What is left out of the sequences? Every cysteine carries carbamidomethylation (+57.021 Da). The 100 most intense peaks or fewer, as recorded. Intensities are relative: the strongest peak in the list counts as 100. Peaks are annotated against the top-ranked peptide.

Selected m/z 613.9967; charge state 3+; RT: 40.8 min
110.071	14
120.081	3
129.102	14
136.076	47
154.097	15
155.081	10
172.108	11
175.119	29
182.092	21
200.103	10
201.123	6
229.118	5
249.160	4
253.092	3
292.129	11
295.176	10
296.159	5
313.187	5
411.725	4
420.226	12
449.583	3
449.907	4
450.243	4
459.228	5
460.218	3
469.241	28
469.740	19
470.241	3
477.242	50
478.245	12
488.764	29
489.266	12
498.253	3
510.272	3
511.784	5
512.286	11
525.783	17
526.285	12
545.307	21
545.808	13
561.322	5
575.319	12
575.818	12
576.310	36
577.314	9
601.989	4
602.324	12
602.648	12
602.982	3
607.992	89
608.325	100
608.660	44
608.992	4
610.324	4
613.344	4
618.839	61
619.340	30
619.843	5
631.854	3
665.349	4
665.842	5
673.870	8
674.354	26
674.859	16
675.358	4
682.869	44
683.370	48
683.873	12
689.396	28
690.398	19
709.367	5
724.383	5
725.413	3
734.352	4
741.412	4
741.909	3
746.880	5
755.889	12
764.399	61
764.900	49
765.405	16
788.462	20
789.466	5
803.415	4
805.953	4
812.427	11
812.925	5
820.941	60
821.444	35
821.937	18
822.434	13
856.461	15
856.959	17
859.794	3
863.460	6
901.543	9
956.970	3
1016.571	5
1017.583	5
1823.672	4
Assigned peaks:
175.119 y1 +R
725.413 y6
488.764 y8^2 +HN
545.307 y9^2 +L
618.839 y10^2 +F
682.869 y11^2 +Q
764.399 y12^2 +Y
820.941 y13^2 +L
856.461 y14^2 +A
200.103 b2 +QA
313.187 b3 +L
610.324 y10-NH3^2
674.354 y11-NH3^2
755.889 y12-NH3^2
812.427 y13-NH3^2
182.092 b2-H2O
295.176 b3-H2O
296.159 b3-NH3
459.228 b4-NH3
734.352 b6-NH3
172.108 a2
607.992 prec-H2O^3
292.129 int(YQ)
110.071 imm(H)
120.081 imm(F)
136.076 imm(Y)
489.266 y8^2 iso1
545.808 y9^2 iso1
608.325 prec-H2O^3 iso1
608.660 prec-H2O^3 iso2
608.992 prec-H2O^3 iso3
619.340 y10^2 iso1
619.843 y10^2 iso2
674.859 y11-NH3^2 iso1
675.358 y11-NH3^2 iso2
683.370 y11^2 iso1
683.873 y11^2 iso2
764.900 y12^2 iso1
765.405 y12^2 iso2
812.925 y13-NH3^2 iso1
821.444 y13^2 iso1
856.959 y14^2 iso1
Peptide call: QALYQFLHNGSHLRR
Certainty: 99%
Not ruled out: none in contention
Modifications: none
Molecular formula: C82H126N28O21
Calculated mass: 1838.9652 Da
Mass error: +1.6 ppm
Explained intensity: 65%
Bond coverage: 9 of 14
Measured neutral mass: 1838.968 Da

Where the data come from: Sample source (organism): Homo sapiens. The protease here was trypsin. The fragmentation method was HCD.